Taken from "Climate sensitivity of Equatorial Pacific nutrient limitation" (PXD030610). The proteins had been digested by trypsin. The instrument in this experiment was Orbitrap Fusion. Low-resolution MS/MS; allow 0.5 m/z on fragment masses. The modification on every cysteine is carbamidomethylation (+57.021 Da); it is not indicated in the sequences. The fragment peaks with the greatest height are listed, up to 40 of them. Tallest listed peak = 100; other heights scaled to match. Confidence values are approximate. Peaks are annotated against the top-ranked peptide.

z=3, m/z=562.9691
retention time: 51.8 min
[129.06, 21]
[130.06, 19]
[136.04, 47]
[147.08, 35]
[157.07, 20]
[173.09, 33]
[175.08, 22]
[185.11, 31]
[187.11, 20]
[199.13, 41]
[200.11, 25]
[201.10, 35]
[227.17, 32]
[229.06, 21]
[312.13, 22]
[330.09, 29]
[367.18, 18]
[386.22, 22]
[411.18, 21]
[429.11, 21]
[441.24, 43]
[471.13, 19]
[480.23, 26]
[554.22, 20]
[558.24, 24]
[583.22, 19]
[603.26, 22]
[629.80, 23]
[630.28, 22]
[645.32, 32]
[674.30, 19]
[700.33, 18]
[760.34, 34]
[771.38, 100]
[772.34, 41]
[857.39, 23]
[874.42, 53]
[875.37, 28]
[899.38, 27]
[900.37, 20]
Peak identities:
147.08	y1+
558.24	y5+
645.32	y6+
760.34	y7+
874.42	y8+
629.80	y12++
229.06	b2+
330.09	b3+
429.11	b4+
700.33	b7+
771.38	b15++
129.06	y1-H2O+
857.39	y8-NH3+
312.13	b3-H2O+
411.18	b4-H2O+
201.10	a2+
875.37	y8+ isotope
ID: IDTVPSSLNDSLNALK
P(correct): 99%
Mods: none; Monoisotopic mass: 1685.8836 Da; Bond coverage: 9 of 15; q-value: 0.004; Observed mass: 1685.885 Da